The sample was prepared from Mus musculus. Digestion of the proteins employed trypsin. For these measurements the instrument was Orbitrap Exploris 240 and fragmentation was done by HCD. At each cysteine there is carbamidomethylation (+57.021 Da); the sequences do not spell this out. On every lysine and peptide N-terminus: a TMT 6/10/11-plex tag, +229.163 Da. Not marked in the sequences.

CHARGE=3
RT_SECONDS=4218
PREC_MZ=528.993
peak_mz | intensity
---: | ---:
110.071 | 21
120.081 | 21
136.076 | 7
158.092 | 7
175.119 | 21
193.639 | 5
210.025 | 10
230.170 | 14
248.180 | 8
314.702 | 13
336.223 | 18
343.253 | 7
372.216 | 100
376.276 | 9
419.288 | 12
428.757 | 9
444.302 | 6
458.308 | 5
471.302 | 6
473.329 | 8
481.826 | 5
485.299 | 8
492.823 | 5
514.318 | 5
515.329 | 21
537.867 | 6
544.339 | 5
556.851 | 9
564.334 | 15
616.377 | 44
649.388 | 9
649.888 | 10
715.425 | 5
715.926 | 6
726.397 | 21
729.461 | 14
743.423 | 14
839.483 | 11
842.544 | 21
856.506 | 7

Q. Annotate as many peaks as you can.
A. {"y1 +R": 175.119, "y4 +LGL": 458.308, "y5 +G": 515.329, "y6 +T": 616.377, "y7 +L": 729.461, "y8 +I": 842.544, "b1++ +R": 193.639, "b3++ +LE": 314.702, "b4 +D": 743.423, "b4++": 372.216, "b5 +I": 856.506, "b5++": 428.757, "b6++ +L": 485.299, "b8++ +TG": 564.334, "b10++ +LG": 649.388, "y1-NH3": 158.092, "b4-NH3": 726.397, "b5-NH3": 839.483, "a4": 715.425, "tag ion": 230.170, "b10++ isotope": 649.888}

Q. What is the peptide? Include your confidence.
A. RLEDILTGLGLR
How sure: very high